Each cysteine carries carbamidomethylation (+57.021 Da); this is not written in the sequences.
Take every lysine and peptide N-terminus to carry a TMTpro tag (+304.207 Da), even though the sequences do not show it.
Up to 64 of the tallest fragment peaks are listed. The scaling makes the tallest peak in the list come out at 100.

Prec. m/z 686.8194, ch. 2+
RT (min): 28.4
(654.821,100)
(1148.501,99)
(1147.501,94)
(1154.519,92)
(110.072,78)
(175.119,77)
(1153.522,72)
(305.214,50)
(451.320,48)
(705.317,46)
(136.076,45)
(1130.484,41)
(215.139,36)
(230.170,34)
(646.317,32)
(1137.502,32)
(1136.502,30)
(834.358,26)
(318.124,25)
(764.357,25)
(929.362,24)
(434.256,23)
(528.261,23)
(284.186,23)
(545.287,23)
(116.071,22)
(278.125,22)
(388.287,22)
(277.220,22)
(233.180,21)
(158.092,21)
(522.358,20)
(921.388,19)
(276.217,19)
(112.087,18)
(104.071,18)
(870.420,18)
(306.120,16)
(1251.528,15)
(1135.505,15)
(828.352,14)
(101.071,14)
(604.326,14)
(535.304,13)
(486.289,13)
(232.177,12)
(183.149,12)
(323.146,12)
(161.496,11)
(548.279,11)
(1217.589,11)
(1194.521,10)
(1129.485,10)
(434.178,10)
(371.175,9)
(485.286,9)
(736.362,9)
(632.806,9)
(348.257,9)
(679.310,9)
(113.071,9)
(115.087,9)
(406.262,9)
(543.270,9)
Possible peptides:
1. M[Oxidation]SECPICR	confident, 99%
Mods: oxidation on M1
Elemental formula: C48[13C]7H94N14[15N]2O18S3
Calculated mass: 1371.6270 Da
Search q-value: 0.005
Precursor neutral mass: 1371.624 Da
Residues whose order the peaks leave open: P5-C7
Peaks accounted for: 654.821 is p-CH4SO++ | 175.119 is y1 | 305.214 is whole tag | 705.317 is y5 | 834.358 is y6 | 318.124 is y2-NH3 | 764.357 is b4-CH4SO | 528.261 is y4-NH3 | 545.287 is y4 | 158.092 is y1-NH3 | 921.388 is y7 | 112.087 is imm R-NH3 | 828.352 is b4 | 604.326 is b3-CH4SO

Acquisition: Taxon: Homo sapiens. Recorded for this sample: strain: HEK293; material: cells; fraction: 2. The protein sample was treated with trypsin for digestion. Acquisition details: instrument Q Exactive, fragmentation HCD.